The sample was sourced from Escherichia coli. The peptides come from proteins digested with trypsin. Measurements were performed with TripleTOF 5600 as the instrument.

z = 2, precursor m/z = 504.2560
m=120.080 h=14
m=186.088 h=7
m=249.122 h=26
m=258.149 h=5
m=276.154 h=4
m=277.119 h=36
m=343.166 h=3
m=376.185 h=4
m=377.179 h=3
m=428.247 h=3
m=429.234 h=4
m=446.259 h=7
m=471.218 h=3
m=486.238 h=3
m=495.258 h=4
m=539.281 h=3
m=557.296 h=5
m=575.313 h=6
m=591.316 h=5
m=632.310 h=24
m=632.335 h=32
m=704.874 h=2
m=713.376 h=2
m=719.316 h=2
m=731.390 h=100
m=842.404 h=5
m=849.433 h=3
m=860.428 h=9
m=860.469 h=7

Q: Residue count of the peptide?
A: 9 residues.

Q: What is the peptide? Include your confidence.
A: FEVGEGIEK (secure, 99%)

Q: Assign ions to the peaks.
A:
ion	m/z
y2	276.154
y4	446.259
y6	632.335
y7	731.390
y8	860.428
b2	277.119
b3	376.185
y2-H2O	258.149
y4-H2O	428.247
y4-NH3	429.234
y5-H2O	557.296
y7-H2O	713.376
a2	249.122
precursor-H2O^2	495.258
immonium F	120.080